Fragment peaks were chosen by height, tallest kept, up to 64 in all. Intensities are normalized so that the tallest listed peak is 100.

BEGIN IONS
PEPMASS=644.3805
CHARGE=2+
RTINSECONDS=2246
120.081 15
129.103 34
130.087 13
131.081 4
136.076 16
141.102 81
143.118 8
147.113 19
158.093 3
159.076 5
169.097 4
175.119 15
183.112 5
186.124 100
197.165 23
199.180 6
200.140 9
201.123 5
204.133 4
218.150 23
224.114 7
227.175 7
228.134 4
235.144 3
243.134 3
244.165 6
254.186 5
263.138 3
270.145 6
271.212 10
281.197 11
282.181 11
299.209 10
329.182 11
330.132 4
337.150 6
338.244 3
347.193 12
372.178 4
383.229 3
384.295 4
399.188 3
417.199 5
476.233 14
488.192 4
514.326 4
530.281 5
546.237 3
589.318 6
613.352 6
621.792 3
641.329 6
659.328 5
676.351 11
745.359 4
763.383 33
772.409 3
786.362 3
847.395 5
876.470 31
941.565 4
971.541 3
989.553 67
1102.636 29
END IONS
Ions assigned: y1 +K (147.113); y2 +A (218.150); y3 +E (347.193); y4 +E (476.233); y5 +L (589.318); y6 +S (676.351); y7 +S (763.383); y8 +L (876.470); y9 +L (989.553); y10 +L (1102.636); b1 +(cam)-K (186.124); b2 +L (299.209); b8 (941.565); y1-H2O (129.103); y1-NH3 (130.087); y2-H2O (200.140); y2-NH3 (201.123); y3-H2O (329.182); y6-NH3 (659.328); y9-H2O (971.541); b2-H2O (281.197); b2-NH3 (282.181); a2 (271.212); a3 (384.295); internal-LL-CO (199.180); internal-LL (227.175); internal-LE (243.134); internal-EEA (330.132); internal-LEE (372.178); internal-SSLE (417.199)
Possible identities:
- (cam)-KLLLSSLEEAK	0.85
Elemental formula: C57H102N14O19 | Monoisotopic mass: 1286.7446 Da | Precursor mass error: +1.5 ppm | Intensity explained: 64% | Backbone bonds with an ion: 10 of 10 | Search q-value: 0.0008 | Neutral mass: 1286.746 Da | Stretches of unproven order: none

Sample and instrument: Protease for the digest: trypsin. How were the spectra acquired? On Q Exactive HF, using HCD.